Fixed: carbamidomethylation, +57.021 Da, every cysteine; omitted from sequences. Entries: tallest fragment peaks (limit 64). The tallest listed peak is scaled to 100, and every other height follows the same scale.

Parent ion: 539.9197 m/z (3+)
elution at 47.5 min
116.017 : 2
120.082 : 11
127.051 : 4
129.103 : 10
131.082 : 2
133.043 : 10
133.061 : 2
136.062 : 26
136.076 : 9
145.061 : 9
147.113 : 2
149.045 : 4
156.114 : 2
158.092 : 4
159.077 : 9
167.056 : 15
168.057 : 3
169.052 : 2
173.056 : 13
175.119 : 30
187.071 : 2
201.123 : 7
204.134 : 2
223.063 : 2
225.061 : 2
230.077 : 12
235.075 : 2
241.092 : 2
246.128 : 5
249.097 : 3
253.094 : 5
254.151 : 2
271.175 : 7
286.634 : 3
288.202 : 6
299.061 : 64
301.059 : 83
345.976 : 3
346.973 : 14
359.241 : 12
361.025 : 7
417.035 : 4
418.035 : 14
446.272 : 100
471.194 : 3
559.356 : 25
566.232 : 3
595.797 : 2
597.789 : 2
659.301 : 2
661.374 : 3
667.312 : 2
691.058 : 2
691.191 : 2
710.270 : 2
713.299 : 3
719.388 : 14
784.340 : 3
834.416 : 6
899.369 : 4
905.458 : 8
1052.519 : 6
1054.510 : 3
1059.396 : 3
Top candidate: DGGAQHFADCISAIR
Match probability: 99%
Mods: only the fixed ones; Chemical formula: C67H104N22O23S; Theoretical neutral mass: 1616.7365 Da; Intensity explained: 49%; Bonds covered: 11 of 14; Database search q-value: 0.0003; Stretches of unproven order: D1-G2, A4-H6
Matched peaks:
116.017 : 2 n/a
120.082 : 11 imm F
127.051 : 4 n/a
129.103 : 10 n/a
131.082 : 2 internal SA-CO
133.043 : 10 imm C(cam)
133.061 : 2 n/a
136.062 : 26 n/a
136.076 : 9 n/a
145.061 : 9 a2
147.113 : 2 n/a
149.045 : 4 n/a
156.114 : 2 n/a
158.092 : 4 y1-NH3
159.077 : 9 internal SA
167.056 : 15 n/a
168.057 : 3 n/a
169.052 : 2 n/a
173.056 : 13 b2
175.119 : 30 y1
187.071 : 2 internal AD
201.123 : 7 internal IS
204.134 : 2 n/a
223.063 : 2 n/a
225.061 : 2 n/a
230.077 : 12 b3
235.075 : 2 n/a
241.092 : 2 n/a
246.128 : 5 n/a
249.097 : 3 n/a
253.094 : 5 n/a
254.151 : 2 n/a
271.175 : 7 y2-NH3
286.634 : 3 n/a
288.202 : 6 y2
299.061 : 64 n/a
301.059 : 83 n/a
345.976 : 3 n/a
346.973 : 14 n/a
359.241 : 12 y3
361.025 : 7 n/a
417.035 : 4 n/a
418.035 : 14 n/a
446.272 : 100 y4
471.194 : 3 n/a
559.356 : 25 y5
566.232 : 3 b6
595.797 : 2 n/a
597.789 : 2 n/a
659.301 : 2 n/a
661.374 : 3 n/a
667.312 : 2 n/a
691.058 : 2 n/a
691.191 : 2 n/a
710.270 : 2 n/a
713.299 : 3 b7
719.388 : 14 y6
784.340 : 3 b8
834.416 : 6 y7
899.369 : 4 b9
905.458 : 8 y8
1052.519 : 6 y9
1054.510 : 3 n/a
1059.396 : 3 b10

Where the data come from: Digestion of the proteins employed trypsin.